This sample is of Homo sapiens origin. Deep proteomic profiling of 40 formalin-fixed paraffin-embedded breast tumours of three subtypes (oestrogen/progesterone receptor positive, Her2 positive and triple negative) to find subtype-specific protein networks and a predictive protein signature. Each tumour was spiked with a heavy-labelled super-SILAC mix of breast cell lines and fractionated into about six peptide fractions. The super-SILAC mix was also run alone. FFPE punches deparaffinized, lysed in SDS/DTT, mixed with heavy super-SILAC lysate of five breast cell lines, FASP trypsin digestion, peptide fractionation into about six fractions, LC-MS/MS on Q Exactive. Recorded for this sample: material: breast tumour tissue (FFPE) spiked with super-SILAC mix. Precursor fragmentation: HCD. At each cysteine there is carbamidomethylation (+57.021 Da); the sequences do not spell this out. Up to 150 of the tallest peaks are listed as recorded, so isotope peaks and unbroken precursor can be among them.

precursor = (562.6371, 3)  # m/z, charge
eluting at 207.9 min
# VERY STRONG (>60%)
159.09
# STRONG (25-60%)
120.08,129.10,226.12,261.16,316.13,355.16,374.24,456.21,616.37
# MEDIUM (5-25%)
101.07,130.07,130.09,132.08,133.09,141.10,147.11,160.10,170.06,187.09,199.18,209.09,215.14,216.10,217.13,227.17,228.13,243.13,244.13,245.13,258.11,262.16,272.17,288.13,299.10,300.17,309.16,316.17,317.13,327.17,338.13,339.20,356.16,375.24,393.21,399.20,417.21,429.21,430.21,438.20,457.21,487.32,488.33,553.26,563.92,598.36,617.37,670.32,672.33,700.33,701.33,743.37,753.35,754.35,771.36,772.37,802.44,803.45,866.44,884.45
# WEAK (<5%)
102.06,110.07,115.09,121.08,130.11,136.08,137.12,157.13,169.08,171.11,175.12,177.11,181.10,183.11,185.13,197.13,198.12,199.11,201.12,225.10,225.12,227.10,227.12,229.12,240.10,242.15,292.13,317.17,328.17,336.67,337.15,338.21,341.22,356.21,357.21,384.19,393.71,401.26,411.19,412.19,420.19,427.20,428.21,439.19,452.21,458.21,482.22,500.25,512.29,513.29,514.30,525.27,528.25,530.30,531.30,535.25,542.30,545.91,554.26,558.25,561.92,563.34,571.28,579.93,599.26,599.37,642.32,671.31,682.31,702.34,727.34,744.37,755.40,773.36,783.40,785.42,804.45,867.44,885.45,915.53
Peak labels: 147.11 y1+ +K | 261.16 y2+ +N | 374.24 y3+ +L | 487.32 y4+ +I | 616.37 y5+ +E | 802.44 y6+ +W | 915.53 y7+ +L | 199.11 b2+ +TP | 327.17 b3+ +Q | 456.21 b4+ +E | 553.26 b5+ +P | 700.33 b6+ +F | 771.36 b7+ +A | 884.45 b8+ +L | 129.10 y1-H2O+ | 130.09 y1-NH3+ | 244.13 y2-NH3+ | 357.21 y3-NH3+ | 598.36 y5-H2O+ | 300.17 y5-NH3++ | 785.42 y6-NH3+ | 393.21 y6-NH3++ | 181.10 b2-H2O+ | 309.16 b3-H2O+ | 438.20 b4-H2O+ | 535.25 b5-H2O+ | 682.31 b6-H2O+ | 753.35 b7-H2O+ | 866.44 b8-H2O+ | 171.11 a2+ | 428.21 a4+ | 525.27 a5+ | 672.33 a6+ | 743.37 a7+ | 157.13 int AL-CO | 185.13 int AL | 198.12 int PQ-CO | 199.18 int IL-CO | 209.09 int EP-H2O | 215.14 int EI-CO | 217.13 int PF-CO | 225.12 int EI-H2O | 226.12 int PQ | 227.10 int EP | 227.17 int IL | 228.13 int LN | 240.10 int QE-H2O | 243.13 int EI | 245.13 int PF | 258.11 int QE | 288.13 int WE-CO | 316.13 int WE | 316.17 int PFA | 337.15 int PQE-H2O | 341.22 int ILN | 355.16 int PQE | 429.21 int LWE | 500.25 int ALWE | 542.30 int LWEI | 670.32 int PQEPFA | 744.37 int PFALWE | 101.07 imm. Q | 102.06 imm. E | 120.08 imm. F | 159.09 imm. W | 121.08 imm. F isotope | 130.11 y1-H2O+ isotope | 160.10 imm. W isotope | 227.12 int PQ isotope | 262.16 y2+ isotope | 317.13 int WE isotope | 317.17 int PFA isotope | 328.17 b3+ isotope | 356.16 int PQE isotope | 375.24 y3+ isotope | 393.71 y6-NH3++ isotope | 430.21 int LWE isotope | 457.21 b4+ isotope | 458.21 b4+ 2nd isotope | 488.33 y4+ isotope | 554.26 b5+ isotope | 617.37 y5+ isotope | 701.33 b6+ isotope | 702.34 b6+ 2nd isotope | 754.35 b7-H2O+ isotope | 772.37 b7+ isotope | 803.45 y6+ isotope | 804.45 y6+ 2nd isotope | 867.44 b8-H2O+ isotope | 885.45 b8+ isotope
Putative IDs:
1) TPQEPFALWEILNK | high
Precursor error: +4.2 ppm
Bond coverage: 12 of 13
Protein match: Collagen alpha-1(XIV) chain (COL14A1, Q05707)
Protein positions: 1298-1311
Measured neutral mass: 1684.889 Da